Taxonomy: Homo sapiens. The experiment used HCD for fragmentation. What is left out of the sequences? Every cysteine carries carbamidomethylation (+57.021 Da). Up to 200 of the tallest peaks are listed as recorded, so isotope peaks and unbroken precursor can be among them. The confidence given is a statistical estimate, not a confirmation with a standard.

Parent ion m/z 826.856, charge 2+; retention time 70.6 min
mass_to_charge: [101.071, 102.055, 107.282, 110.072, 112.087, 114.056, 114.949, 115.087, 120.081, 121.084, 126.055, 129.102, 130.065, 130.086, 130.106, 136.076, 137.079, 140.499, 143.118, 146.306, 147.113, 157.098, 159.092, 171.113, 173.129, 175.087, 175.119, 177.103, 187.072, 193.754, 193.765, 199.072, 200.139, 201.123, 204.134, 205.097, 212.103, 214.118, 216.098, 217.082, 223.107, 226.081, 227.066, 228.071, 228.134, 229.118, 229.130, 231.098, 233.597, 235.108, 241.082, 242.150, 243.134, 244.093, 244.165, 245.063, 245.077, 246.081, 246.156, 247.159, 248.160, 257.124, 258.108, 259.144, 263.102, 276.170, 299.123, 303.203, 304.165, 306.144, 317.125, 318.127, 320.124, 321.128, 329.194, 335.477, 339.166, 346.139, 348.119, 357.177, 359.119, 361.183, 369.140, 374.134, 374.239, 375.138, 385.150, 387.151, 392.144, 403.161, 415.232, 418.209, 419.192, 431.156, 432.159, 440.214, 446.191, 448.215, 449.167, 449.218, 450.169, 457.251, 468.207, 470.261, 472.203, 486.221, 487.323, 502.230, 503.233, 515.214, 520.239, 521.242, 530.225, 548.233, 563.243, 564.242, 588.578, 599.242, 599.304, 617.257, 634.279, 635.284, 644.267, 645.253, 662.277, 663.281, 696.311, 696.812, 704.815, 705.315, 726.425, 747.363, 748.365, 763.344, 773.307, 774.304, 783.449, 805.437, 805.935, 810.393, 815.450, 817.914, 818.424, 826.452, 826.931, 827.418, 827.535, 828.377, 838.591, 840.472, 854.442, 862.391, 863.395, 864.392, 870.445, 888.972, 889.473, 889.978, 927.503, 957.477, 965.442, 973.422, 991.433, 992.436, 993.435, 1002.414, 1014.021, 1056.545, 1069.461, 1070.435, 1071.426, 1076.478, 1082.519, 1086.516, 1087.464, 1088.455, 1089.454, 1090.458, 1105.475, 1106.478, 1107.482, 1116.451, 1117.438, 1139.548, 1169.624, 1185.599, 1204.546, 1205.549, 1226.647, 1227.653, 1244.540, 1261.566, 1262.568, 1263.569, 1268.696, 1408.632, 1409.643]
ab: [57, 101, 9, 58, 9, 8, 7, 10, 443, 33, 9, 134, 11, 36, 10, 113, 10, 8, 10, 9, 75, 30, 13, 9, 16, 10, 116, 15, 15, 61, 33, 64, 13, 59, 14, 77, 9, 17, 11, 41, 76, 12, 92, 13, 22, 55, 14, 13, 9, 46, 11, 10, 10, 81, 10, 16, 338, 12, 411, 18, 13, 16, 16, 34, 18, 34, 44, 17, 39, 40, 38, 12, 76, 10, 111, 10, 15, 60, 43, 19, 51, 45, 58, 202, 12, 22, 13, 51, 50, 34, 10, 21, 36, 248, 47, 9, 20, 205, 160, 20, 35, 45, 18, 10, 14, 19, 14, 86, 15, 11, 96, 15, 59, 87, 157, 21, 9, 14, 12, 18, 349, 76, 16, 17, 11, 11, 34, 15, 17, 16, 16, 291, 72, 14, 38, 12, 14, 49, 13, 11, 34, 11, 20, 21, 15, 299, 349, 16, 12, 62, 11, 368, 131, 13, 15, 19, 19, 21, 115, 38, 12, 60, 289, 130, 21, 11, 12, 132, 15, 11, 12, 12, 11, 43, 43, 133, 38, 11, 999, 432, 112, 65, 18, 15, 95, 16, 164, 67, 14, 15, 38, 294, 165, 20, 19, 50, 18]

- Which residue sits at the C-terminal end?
  The residue is arginine (R).

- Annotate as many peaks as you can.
  175.119  y1
246.156  y2
361.183  y3
448.215  y4
563.243  y5
634.279  y6
747.363  y7
862.391  y8
991.433  y9
1105.475  y10
1204.546  y11
1261.566  y12
1408.632  y13
704.815  y13 2+
245.077  b2
392.144  b3
449.167  b4
548.233  b5
662.277  b6
229.130  y2-NH3
617.257  y6-NH3
973.422  y9-H2O
1087.464  y10-H2O
1088.455  y10-NH3
1244.540  y12-NH3
696.311  y13-NH3 2+
227.066  b2-H2O
374.134  b3-H2O
431.156  b4-H2O
530.225  b5-H2O
644.267  b6-H2O
645.253  b6-NH3
773.307  b7-H2O
1002.414  b9-NH3
102.055  a1
217.082  a2
520.239  a5
129.102  int(GV-CO)
157.098  int(GV)
177.103  int(FG-CO)
187.072  int(AD)
201.123  int(DL-CO)
205.097  int(FG)
214.118  int(VN)
216.098  int(NE-CO)
226.081  int(NE-H2O)
229.118  int(DL)
235.108  int(DF-CO)
244.093  int(NE)
263.102  int(DF)
304.165  int(FGV)
320.124  int(DFG)
359.119  int(NED)
418.209  int(FGVN)
419.192  int(DFGV)
472.203  int(NEDL)
112.087  imm(R-NH3)
120.081  imm(F)
121.084  imm(F) iso1
130.106  int(GV-CO) iso1
228.071  b2-H2O iso1
246.081  b2 iso1
247.159  y2 iso1
321.128  int(DFG) iso1
375.138  b3-H2O iso1
432.159  b4-H2O iso1
449.218  y4 iso1
450.169  b4 iso1
521.242  a5 iso1
564.242  y5 iso1
635.284  y6 iso1
696.812  y13-NH3 2+ iso1
705.315  y13 2+ iso1
748.365  y7 iso1
774.304  b7-H2O iso1
863.395  y8 iso1
864.392  y8 iso2
992.436  y9 iso1
993.435  y9 iso2
1089.454  y10-NH3 iso1
1090.458  y10-NH3 iso2
1106.478  y10 iso1
1107.482  y10 iso2
1205.549  y11 iso1
1262.568  y12 iso1
1263.569  y12 iso2
1409.643  y13 iso1

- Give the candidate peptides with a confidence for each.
  EDFGVNEDLADSDAR
P(correct): 0.99

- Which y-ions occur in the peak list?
  y1, y2, y3, y4, y5, y6, y7, y8, y9, y10, y11, y12 and y13.

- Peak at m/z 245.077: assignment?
  m/z: 245.077 | Ion: b2 | Description: the first 2 residues (ED), charge 1+

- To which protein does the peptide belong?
  Annexin A1 (ANXA1, P04083), residues 190 to 204.

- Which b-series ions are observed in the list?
  b2, b3, b4, b5 and b6.